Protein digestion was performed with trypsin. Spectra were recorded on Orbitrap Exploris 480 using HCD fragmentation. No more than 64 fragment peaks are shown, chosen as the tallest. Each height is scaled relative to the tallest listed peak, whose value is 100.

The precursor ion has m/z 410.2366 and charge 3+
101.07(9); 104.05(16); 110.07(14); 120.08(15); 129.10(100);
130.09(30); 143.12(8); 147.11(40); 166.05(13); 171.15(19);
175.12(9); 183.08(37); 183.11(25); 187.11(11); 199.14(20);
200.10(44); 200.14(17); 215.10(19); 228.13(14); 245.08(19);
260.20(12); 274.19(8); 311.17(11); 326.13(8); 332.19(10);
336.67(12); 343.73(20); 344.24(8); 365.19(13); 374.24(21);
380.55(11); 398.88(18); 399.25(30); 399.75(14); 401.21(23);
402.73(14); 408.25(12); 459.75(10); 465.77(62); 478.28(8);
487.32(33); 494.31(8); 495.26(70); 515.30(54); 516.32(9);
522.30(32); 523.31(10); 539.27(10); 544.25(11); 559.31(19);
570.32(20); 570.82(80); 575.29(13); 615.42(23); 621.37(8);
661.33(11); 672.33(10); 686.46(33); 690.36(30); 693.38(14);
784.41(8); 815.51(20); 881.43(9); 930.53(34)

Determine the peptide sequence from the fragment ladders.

Precursor at m/z 410.2366 and 3+, hence neutral mass 1227.688 Da.

y series, read from the C-terminus, starting from water plus a proton (19.018):
y1 147.11: +128.09 = K
y2 260.20: +113.09 = L/I
y3 374.24: +114.04 = N
y4 487.32: +113.08 = L/I
y5 615.42: +128.10 = K
y6 686.46: +71.04 = A
y7 815.51: +129.05 = E
y8 930.53: +115.02 = D
MH+ - last y ion: 298.17 = an unresolved gap

Together the steps give [298.17 Da]DEAKLNLK, with each open stretch written as its mass. L is written for L/I.

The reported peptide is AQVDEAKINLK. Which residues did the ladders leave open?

The gap of 298.17 is AQV, calculated 298.164.
The peptide's calculated mass is 1227.682 Da.

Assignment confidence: 99%
Annotation:
Imm-Q: 101.07
y1-H2O: 129.10
y1-NH3: 130.09
y1: 147.11
b2-NH3: 183.08
VD-CO internal: 187.11
b2: 200.10
AK internal: 200.14
VD internal: 215.10
QV internal: 228.13
DE internal: 245.08
y2: 260.20
y6^2: 343.73
y3: 374.24
y7-H2O^2: 399.25
y7^2: 408.25
y8^2: 465.77
y4: 487.32
y9^2: 515.30
y10-H2O^2: 570.32
y10-NH3^2: 570.82
y5: 615.42
y6: 686.46
y7: 815.51
y8: 930.53